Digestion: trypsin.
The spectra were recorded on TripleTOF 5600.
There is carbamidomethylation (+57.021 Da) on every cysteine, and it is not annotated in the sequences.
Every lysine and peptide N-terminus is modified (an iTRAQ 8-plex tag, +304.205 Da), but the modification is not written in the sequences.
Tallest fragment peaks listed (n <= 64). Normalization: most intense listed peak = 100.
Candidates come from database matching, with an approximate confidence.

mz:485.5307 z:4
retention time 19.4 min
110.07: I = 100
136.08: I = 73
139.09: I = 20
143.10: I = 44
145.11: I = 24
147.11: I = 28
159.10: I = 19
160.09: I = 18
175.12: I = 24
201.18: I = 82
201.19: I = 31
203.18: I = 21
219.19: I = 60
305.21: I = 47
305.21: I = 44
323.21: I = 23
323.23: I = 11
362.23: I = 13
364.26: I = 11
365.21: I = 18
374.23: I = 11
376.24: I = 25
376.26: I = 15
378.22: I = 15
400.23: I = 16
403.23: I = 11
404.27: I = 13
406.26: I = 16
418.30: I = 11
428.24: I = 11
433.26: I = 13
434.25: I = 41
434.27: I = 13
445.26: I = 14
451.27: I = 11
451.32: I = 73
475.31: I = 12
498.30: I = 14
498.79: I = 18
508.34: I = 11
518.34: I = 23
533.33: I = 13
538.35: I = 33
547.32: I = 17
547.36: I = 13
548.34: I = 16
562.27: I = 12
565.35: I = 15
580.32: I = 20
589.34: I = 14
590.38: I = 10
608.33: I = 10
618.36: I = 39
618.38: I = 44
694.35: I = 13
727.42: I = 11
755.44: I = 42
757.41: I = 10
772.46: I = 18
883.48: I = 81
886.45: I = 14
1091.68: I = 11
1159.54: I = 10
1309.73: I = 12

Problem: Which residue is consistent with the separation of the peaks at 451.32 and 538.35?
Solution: The residue matching the gap of 87.03 is serine (S), residue mass 87.03.

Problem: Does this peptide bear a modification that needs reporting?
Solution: The answer is no.

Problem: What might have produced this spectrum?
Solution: {"ELAHQIYLESK": "99%"}

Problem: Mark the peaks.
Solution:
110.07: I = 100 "immonium H"
136.08: I = 73 "immonium Y"
139.09: I = 20 "none"
143.10: I = 44 "none"
145.11: I = 24 "none"
147.11: I = 28 "none"
159.10: I = 19 "none"
160.09: I = 18 "none"
175.12: I = 24 "none"
201.18: I = 82 "none"
201.19: I = 31 "none"
203.18: I = 21 "none"
219.19: I = 60 "none"
305.21: I = 47 "none"
305.21: I = 44 "whole tag"
323.21: I = 23 "none"
323.23: I = 11 "none"
362.23: I = 13 "none"
364.26: I = 11 "none"
365.21: I = 18 "none"
374.23: I = 11 "none"
376.24: I = 25 "none"
376.26: I = 15 "none"
378.22: I = 15 "b4^2"
400.23: I = 16 "none"
403.23: I = 11 "none"
404.27: I = 13 "none"
406.26: I = 16 "a1"
418.30: I = 11 "none"
428.24: I = 11 "none"
433.26: I = 13 "none"
434.25: I = 41 "b1"
434.27: I = 13 "none"
445.26: I = 14 "none"
451.27: I = 11 "none"
451.32: I = 73 "y1"
475.31: I = 12 "none"
498.30: I = 14 "none"
498.79: I = 18 "b6^2"
508.34: I = 11 "none"
518.34: I = 23 "none"
533.33: I = 13 "none"
538.35: I = 33 "y2"
547.32: I = 17 "none"
547.36: I = 13 "none"
548.34: I = 16 "none"
562.27: I = 12 "none"
565.35: I = 15 "none"
580.32: I = 20 "b7^2"
589.34: I = 14 "none"
590.38: I = 10 "a3"
608.33: I = 10 "none"
618.36: I = 39 "none"
618.38: I = 44 "b3"
694.35: I = 13 "none"
727.42: I = 11 "none"
755.44: I = 42 "b4"
757.41: I = 10 "none"
772.46: I = 18 "none"
883.48: I = 81 "b5"
886.45: I = 14 "none"
1091.68: I = 11 "none"
1159.54: I = 10 "none"
1309.73: I = 12 "none"